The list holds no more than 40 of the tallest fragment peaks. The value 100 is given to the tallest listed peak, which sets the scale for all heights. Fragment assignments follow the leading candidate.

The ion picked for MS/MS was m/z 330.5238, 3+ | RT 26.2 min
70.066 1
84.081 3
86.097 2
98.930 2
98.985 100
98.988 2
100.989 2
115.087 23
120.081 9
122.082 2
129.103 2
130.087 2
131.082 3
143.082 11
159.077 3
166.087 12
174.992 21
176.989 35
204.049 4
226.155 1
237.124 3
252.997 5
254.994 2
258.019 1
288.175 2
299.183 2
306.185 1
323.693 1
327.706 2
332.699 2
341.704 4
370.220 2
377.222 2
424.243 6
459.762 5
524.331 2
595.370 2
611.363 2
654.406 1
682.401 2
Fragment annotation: 166.087 (y(1) +F); 237.124 (y(2) +A); 424.243 (y(8)++); 459.762 (y(9)++ +A); 143.082 (b(2) +AA); 377.222 (b(8)++); 115.087 (a(2)); 299.183 (AAR internal); 370.220 (AAAR internal); 70.066 (imm(P)); 84.081 (imm(K-NH3)); 120.081 (imm(F))
Peptide matches:
- AAAARPKSAF: 0.90
Molecular formula: C44H72N14O12; Precursor mass error: +4.2 ppm; Cleavages seen: 4 of 9

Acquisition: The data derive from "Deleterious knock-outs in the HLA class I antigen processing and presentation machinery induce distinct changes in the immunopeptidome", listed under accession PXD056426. The sample analysed here came from Homo sapiens. Experimental condition: strain: HAP1; material: cultured cells; extract: HLA class I immunopeptides (W6/32 immunoprecipitation). Was there a digestion step? No, the peptides were measured without protease treatment. Acquired on Q Exactive HF with HCD.